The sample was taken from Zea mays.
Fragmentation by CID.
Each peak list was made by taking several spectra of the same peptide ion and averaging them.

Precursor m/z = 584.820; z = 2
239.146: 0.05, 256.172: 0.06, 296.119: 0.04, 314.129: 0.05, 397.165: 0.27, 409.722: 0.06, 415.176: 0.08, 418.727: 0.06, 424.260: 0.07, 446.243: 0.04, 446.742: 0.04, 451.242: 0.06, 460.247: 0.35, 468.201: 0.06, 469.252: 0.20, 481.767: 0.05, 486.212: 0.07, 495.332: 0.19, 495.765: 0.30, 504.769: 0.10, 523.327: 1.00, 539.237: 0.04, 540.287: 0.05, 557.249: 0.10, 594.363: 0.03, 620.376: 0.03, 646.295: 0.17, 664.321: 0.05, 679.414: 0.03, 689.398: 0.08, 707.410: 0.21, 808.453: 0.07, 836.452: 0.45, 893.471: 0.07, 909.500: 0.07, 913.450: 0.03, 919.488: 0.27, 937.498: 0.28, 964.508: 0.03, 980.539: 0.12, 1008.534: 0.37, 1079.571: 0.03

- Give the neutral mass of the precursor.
  1167.625 Da, found by subtracting 1.00728 from the m/z and multiplying the difference by 2.

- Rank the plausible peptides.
  VRPAVPSETAAA
Chance of being right: 99%

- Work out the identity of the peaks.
  239.146 → b2-NH3
256.172 → b2
296.119 → int PSE-H2O
314.129 → int PSE
409.722 → b8-H2O++
415.176 → int PSET
418.727 → b8++
424.260 → b4
460.247 → b9-H2O++
469.252 → b9++
486.212 → int PSETA
495.332 → a5
495.765 → b10-H2O++
504.769 → b10++
523.327 → b5
540.287 → b11++
557.249 → int PSETAA
620.376 → b6
646.295 → y7
679.414 → a7
689.398 → b7-H2O
707.410 → b7
808.453 → a8
836.452 → b8
909.500 → a9
913.450 → y10
919.488 → b9-H2O
937.498 → b9
980.539 → a10
1008.534 → b10
1079.571 → b11